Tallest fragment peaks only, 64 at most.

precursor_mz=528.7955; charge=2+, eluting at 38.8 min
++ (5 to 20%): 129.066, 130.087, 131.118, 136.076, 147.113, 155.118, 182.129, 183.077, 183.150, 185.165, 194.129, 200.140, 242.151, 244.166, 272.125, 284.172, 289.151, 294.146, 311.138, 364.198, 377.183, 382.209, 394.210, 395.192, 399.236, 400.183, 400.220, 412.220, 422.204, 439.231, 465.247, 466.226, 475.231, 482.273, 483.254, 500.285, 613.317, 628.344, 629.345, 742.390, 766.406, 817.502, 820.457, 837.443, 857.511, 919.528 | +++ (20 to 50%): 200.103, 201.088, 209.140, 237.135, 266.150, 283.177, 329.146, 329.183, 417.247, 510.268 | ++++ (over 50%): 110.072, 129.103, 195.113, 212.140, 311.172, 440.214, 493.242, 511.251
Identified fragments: 147.11 y1 | 244.17 y2 | 820.46 y7 | 919.53 y8 | 237.14 b2 | 129.10 y1-18 | 130.09 y1-17 | 209.14 a2 | 110.07 imm H
Peptide: HVTLTFNPK
Posterior probability: 99%
Competing matches: nothing close
Mods: none; Theoretical neutral mass: 1055.5764 Da; Precursor error: +0.1 ppm; Share of listed intensity explained: 22%; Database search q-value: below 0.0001; Organism: Danio rerio

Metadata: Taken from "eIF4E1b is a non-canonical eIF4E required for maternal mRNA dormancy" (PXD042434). Source organism: Danio rerio. Proteolysis was carried out with trypsin. Which fragmentation method? HCD.